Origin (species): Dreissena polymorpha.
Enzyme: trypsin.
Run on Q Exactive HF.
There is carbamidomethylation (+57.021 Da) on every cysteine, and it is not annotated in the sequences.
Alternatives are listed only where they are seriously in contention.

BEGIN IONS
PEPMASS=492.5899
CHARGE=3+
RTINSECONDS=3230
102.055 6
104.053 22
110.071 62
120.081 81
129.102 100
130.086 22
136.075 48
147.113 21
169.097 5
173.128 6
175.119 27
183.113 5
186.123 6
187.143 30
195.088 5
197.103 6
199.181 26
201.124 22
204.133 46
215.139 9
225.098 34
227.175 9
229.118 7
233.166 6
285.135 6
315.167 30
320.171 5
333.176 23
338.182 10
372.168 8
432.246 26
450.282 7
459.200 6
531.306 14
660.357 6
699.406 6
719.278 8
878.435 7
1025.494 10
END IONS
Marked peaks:
102.055 → Imm-E
104.053 → Imm-M
110.071 → Imm-H
120.081 → Imm-F
129.102 → y1-H2O
130.086 → y1-NH3
147.113 → y1
173.128 → int. LS-CO
183.113 → int. LS-H2O
186.123 → y2-H2O
197.103 → int. SH-CO
199.181 → a2
201.124 → int. LS
204.133 → y2
225.098 → int. SH
227.175 → b2
229.118 → int. EV
285.135 → int. HF
315.167 → y3-H2O
320.171 → int. LSH-H2O
333.176 → y3
338.182 → int. LSH
372.168 → int. SHF
432.246 → y4
459.200 → int. SHFS
531.306 → y5
660.357 → y6
878.435 → y8
1025.494 → y9
Proposed sequence: ILSHFSMEVVEGK (99%)
Formula: C66H106N16O20S; Calculated monoisotopic mass: 1474.7490 Da; Intensity explained: 81%; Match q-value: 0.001; Measured neutral mass: 1474.748 Da; Residues the ladder does not order: S3-H4, S6-M7